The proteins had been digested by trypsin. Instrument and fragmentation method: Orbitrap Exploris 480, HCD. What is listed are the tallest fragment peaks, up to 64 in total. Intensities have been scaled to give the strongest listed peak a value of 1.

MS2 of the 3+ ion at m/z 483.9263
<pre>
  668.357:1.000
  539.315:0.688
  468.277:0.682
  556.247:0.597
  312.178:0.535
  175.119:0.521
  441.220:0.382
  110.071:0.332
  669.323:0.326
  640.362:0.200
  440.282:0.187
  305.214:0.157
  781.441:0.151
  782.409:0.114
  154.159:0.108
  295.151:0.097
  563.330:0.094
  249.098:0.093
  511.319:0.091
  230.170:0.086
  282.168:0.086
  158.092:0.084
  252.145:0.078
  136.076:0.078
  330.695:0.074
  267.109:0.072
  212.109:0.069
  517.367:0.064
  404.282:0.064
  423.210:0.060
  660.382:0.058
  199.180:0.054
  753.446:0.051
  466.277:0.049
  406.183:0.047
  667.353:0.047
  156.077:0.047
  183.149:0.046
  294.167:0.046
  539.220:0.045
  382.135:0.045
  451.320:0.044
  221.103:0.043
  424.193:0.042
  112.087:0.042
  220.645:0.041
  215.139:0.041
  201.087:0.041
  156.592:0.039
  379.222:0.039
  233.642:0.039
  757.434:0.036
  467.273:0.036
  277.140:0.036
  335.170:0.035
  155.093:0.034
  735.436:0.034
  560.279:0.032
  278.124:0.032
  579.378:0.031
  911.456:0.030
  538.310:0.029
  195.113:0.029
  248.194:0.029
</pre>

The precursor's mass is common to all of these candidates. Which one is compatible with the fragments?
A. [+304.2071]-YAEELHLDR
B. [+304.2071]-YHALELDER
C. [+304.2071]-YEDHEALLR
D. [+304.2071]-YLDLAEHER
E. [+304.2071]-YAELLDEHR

E fits best. Count of matched b and y ions: 6 for A, 2 for B, 2 for C, 3 for D and 12 for E.

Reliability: very high
Fragment assignments: 175.12 = y1, 312.18 = y2, 156.59 = y2^2, 441.22 = y3, 556.25 = y4, 335.17 = y5^2, 782.41 = y6, 911.46 = y7, 468.28 = b1, 539.32 = b2, 668.36 = b3, 781.44 = b4, 158.09 = y1-17, 294.17 = y2-18, 295.15 = y2-17, 423.21 = y3-18, 424.19 = y3-17, 212.11 = y3-18^2, 539.22 = y4-17, 440.28 = a1, 511.32 = a2, 640.36 = a3, 753.45 = a4, 201.09 = int(AE), 249.10 = int(EH-18), 267.11 = int(EH), 382.14 = int(DEH), 110.07 = imm. H, 112.09 = imm. R-17, 136.08 = imm. Y, 305.21 = tag ion